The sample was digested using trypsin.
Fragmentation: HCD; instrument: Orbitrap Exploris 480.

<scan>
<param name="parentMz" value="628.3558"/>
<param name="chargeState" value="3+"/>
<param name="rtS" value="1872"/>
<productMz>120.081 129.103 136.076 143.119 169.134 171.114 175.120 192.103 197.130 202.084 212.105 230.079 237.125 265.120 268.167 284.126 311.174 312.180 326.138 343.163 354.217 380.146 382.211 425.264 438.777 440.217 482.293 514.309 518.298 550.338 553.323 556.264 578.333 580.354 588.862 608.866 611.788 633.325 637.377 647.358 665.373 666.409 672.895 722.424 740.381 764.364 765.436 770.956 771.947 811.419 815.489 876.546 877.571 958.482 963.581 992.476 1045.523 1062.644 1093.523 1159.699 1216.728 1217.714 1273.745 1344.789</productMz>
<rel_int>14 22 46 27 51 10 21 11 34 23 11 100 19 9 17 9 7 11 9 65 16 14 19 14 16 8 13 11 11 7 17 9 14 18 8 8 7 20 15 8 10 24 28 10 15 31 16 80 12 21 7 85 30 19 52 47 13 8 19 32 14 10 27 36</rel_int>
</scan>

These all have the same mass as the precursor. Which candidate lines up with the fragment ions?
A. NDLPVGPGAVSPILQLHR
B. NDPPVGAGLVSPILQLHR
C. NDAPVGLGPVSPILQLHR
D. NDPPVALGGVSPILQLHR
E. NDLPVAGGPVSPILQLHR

E: NDLPVAGGPVSPILQLHR.

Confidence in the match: 0.99
Fragment matches: 143.12 VA-CO internal, 169.13 PV-CO internal, 171.11 VA internal, 175.12 y1, 197.13 PV internal, 202.08 a2, 212.11 GGP internal, 230.08 b2, 268.17 PVA internal, 311.17 GGPV internal, 312.18 y2, 326.14 b3-NH3, 343.16 b3, 382.21 PVAGG internal, 425.26 y3, 438.78 y7++, 440.22 b4, 482.29 y8++, 514.31 y15+++, 553.32 y4, 580.35 y10++, 608.87 y11++, 637.38 y12++, 666.41 y5, 672.90 y13++, 722.42 y14++, 770.96 y15++, 876.55 y7, 963.58 y8, 1062.64 y9, 1159.70 y10, 1216.73 y11, 1273.75 y12, 1344.79 y13
Probably co-isolated: YTDLMDLTER (2+), giving 265.12 b2, 380.15 b3, 518.30 y4, 633.33 y5, 764.36 y6, 992.48 y8, 1093.52 y9